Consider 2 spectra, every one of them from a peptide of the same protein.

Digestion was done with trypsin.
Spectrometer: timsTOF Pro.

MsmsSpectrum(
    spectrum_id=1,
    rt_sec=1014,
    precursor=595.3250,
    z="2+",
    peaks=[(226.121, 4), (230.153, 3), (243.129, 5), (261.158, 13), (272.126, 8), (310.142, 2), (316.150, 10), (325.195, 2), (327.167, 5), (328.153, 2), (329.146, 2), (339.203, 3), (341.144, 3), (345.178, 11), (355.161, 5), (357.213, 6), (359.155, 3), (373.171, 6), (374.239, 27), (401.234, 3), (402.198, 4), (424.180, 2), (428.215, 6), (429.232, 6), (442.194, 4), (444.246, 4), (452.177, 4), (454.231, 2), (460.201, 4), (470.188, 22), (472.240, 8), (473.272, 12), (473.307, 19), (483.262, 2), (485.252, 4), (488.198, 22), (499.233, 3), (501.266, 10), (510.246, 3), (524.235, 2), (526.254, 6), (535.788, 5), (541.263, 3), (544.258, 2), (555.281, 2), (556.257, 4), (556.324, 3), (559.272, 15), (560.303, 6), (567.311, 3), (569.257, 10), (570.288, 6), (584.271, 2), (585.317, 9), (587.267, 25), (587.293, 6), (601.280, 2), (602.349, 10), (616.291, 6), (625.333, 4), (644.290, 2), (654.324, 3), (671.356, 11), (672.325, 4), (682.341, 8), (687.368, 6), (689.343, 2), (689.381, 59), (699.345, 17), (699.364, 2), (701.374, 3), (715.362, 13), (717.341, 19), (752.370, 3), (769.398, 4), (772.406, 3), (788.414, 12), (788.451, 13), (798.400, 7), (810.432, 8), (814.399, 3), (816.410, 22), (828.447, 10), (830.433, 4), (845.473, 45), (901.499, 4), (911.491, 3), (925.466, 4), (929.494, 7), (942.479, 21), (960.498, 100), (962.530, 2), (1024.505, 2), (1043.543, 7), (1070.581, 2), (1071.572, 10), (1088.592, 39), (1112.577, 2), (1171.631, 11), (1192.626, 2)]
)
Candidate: TKDGVSEVLNK 99%
Matched peaks: b2 = 230.153, y2 = 261.158, internal DGV = 272.126, internal VSE = 316.150, b3-H2O = 327.167, b3-NH3 = 328.153, b3 = 345.178, y3-NH3 = 357.213, internal DGVS = 359.155, internal GVSE = 373.171, y3 = 374.239, b4 = 402.198, internal SEVL = 429.232, y9-NH3++ = 472.240, a5 = 473.272, y4 = 473.307, b5 = 501.266, b6-H2O = 570.288, y5 = 602.349, a7 = 689.343, y6 = 689.381, b7 = 717.341, a8 = 788.414, y7 = 788.451, b8-H2O = 798.400, b8 = 816.410, y8-NH3 = 828.447, y8 = 845.473, a9 = 901.499, b9-H2O = 911.491, b9 = 929.494, y9 = 960.498, b10 = 1043.543, y10-H2O = 1070.581, y10-NH3 = 1071.572, y10 = 1088.592

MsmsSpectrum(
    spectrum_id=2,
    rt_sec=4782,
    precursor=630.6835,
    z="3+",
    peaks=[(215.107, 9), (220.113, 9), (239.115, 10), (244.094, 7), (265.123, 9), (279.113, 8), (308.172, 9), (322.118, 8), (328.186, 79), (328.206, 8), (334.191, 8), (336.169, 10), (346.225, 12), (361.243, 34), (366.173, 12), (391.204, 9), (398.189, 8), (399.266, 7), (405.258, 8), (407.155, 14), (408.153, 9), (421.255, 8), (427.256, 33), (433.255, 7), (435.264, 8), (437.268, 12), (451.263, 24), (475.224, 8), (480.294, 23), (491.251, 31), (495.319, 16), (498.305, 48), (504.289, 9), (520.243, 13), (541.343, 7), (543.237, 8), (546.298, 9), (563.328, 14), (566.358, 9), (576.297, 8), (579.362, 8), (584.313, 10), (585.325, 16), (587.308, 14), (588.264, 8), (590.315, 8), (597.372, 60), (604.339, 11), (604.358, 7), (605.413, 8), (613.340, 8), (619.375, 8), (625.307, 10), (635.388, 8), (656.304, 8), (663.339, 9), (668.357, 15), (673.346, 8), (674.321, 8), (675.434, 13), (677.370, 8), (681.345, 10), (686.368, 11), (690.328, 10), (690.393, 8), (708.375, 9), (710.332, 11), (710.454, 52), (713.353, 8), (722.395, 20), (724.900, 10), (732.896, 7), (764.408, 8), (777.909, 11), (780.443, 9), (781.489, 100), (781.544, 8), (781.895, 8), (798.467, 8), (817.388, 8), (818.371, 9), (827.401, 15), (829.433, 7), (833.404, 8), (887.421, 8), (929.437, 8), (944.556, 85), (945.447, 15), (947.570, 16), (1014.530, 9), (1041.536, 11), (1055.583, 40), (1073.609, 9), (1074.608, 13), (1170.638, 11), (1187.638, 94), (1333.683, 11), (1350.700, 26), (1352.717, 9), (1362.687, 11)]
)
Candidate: IVDVLYNEYALVHTIK 99%
Matched peaks: internal HT = 239.115, internal NE = 244.094, b3 = 328.186, y3 = 361.243, internal YNE = 407.155, internal ALVH = 421.255, b4 = 427.256, internal LVHT = 451.263, y4-H2O = 480.294, internal DVLY = 491.251, y4 = 498.305, internal LYNE = 520.243, y5-H2O = 579.362, y10-H2O++ = 585.325, y5 = 597.372, y6 = 710.454, y7 = 781.489, y8 = 944.556, y9-H2O = 1055.583, y9 = 1073.609, y10 = 1187.638, y11-NH3 = 1333.683, y11 = 1350.700

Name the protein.
Prostaglandin D2 synthase b, tandem duplicate 1 (LOC116038036, A0A8C9X7M2, Sander lucioperca).

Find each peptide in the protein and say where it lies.
IVDVLYNEYALVHTIK (115-130), TKDGVSEVLNK (131-141).

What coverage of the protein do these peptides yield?
Coverage: 27 of 183 residues, 15%.